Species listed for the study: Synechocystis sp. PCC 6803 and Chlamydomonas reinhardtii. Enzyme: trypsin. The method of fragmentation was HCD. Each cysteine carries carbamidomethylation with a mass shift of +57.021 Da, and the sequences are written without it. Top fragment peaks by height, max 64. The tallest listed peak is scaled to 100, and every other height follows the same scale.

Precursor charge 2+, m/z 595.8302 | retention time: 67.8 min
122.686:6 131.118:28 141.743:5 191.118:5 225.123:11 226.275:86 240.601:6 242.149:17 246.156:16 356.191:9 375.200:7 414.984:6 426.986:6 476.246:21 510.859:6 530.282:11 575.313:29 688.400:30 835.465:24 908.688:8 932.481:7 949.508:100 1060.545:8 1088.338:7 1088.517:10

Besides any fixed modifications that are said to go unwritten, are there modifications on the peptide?
No, none.

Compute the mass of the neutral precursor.
(m/z − 1.00728) × 2 = 1189.646 Da.

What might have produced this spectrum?
* IQNFLVTEAR (99%)

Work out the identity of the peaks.
y8 949.508; y6 688.400; y5 575.313; y7 835.465; y4 476.246; b2 242.149; y2 246.156; b2-NH3 225.123; y9-H2O^2+ 530.282; b3 356.191; y9-NH3 1060.545; y3 375.200; y8-NH3 932.481

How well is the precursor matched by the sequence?
The error is +0.3 ppm, given a calculated m/z of 595.8300.

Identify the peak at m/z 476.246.
What appears at m/z 476.246 is y4, namely the last 4 residues (TEAR), charge 1+.

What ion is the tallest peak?
The signal at m/z 949.508 corresponds to y8, namely the last 8 residues (NFLVTEAR), charge 1+.

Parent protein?
Protoporphyrinogen oxidase (Ppx1, Q9T0P9, Chlamydomonas reinhardtii), residues 106 to 115.